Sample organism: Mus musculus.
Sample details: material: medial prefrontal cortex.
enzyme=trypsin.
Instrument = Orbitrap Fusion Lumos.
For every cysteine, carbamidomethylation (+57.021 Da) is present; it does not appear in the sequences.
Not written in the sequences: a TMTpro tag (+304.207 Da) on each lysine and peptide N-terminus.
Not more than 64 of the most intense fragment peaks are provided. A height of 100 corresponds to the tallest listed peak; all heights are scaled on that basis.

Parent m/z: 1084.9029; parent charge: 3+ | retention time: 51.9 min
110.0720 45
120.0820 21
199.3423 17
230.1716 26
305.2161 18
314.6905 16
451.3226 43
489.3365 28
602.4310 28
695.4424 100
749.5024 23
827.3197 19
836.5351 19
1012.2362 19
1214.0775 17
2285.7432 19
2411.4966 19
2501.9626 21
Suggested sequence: ALLFSNNSQELHPDPFQAEDPFK
How sure: good
Modifications: only the fixed ones | Molecular formula: C136[13C]14H224N32[15N]4O44 | Calculated mass: 3251.6748 Da | Error: +3.7 ppm | Bond coverage: 6 of 22 | Measured neutral mass: 3251.687 Da
Peak labels:
- 451.3226: y1
- 695.4424: y3
- 489.3365: b2
- 602.4310: b3
- 749.5024: b4
- 836.5351: b5
- 110.0720: immonium H
- 120.0820: immonium F
- 305.2161: whole tag